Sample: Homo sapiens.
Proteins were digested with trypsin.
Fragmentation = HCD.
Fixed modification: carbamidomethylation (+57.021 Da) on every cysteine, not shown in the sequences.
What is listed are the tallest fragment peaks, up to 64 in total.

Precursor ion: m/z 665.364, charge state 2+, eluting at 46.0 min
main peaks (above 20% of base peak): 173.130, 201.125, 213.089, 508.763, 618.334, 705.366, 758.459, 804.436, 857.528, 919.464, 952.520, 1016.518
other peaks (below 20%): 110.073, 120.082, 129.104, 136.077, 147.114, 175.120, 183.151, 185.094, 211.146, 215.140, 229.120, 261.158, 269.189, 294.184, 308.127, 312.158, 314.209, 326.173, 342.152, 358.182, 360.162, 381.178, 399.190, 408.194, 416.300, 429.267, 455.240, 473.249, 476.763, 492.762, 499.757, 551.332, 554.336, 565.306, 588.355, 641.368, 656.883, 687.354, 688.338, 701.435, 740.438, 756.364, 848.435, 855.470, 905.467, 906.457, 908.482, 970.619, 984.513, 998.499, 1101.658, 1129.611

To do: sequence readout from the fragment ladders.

With a charge of 2+, the precursor at m/z 665.364 amounts to 1328.713 Da as a neutral molecule.

We read the y series from the C-terminus, starting from water plus a proton (19.018):
y1 147.114: +128.096 = K
y2 261.158: +114.044 = N
y3 408.194: +147.036 = M(+15.99)
y5 618.334: +210.140 = a gap that could be L/I + P
y6 705.366: +87.032 = S
y7 804.436: +99.070 = V
y8 919.464: +115.028 = D
y9 1016.518: +97.054 = P
y10 1129.611: +113.093 = L/I
The whole peptide (MH+) lies 200.11 above the last y ion, matching a gap that could be L/I + S, or T + V

The b ions, taken from the N-terminus, build up from a proton (1.007):
b2 201.125: +200.118 = a gap that could be L/I + S, or T + V
b3 314.209: +113.084 = L/I

Sequence with mass gaps: [200.118]LPDVS[210.140]M[+15.9949]NK. L = Leu or Ile.

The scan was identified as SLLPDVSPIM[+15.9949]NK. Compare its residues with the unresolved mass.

SL accounts for the 200.118 gap (calc. 200.116).
PI accounts for the 210.140 gap (calc. 210.137).
Calculated mass 1328.701 Da; observed 1328.713 Da.

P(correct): 0.99
Interpreted peaks:
- 129.104: y1-H2O
- 147.114: y1
- 173.130: a2
- 183.151: int. LP-CO
- 185.094: int. SP
- 201.125: b2
- 211.146: int. LP
- 213.089: int. PD
- 261.158: y2
- 312.158: int. PDV
- 314.209: b3
- 326.173: int. LPD
- 358.182: int. PIM[+15.9949]
- 399.190: int. PDVS
- 408.194: y3
- 476.763: y9-CH4SO^2+
- 499.757: y9-H2O^2+
- 508.763: y9^2+
- 554.336: y5-CH4SO
- 565.306: y10^2+
- 618.334: y5
- 641.368: y6-CH4SO
- 687.354: y6-H2O
- 688.338: y6-NH3
- 705.366: y6
- 740.438: y7-CH4SO
- 804.436: y7
- 855.470: y8-CH4SO
- 919.464: y8
- 952.520: y9-CH4SO
- 998.499: y9-H2O
- 1016.518: y9
- 1129.611: y10